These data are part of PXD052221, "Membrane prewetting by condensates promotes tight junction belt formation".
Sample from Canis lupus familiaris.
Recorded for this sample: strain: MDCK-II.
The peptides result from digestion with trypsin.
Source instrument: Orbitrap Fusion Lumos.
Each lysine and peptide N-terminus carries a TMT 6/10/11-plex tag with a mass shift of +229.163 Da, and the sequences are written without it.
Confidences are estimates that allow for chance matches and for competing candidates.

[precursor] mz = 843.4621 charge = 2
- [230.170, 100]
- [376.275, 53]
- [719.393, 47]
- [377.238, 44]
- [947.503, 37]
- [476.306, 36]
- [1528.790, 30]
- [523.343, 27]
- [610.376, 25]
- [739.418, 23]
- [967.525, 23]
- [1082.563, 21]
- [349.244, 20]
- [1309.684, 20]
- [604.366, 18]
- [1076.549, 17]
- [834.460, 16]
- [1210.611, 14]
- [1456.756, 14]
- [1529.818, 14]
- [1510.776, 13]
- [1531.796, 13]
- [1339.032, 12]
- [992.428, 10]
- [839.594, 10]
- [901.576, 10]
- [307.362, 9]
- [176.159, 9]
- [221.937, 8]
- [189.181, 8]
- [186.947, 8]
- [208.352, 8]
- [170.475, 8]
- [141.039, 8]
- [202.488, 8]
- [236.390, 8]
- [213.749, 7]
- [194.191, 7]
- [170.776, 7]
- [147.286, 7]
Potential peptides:
1. FVQDLDESFK 0.99
PTMs: only the fixed ones
Molecular formula: C72[13C]8H122N14[15N]2O23
Error: +1.1 ppm
Intensity explained: 70%
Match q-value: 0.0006
Observed mass: 1684.910 Da
Termini: one end was not made by the enzyme
Interpreted peaks:
- intact tag, 230.170
- a1, 349.244
- y1, 376.275
- b1, 377.238
- b2, 476.306
- y2, 523.343
- b3, 604.366
- y3, 610.376
- b4, 719.393
- y4, 739.418
- precursor-18(2+), 834.460
- b6, 947.503
- y6, 967.525
- b7, 1076.549
- y7, 1082.563
- y8, 1210.611
- y9, 1309.684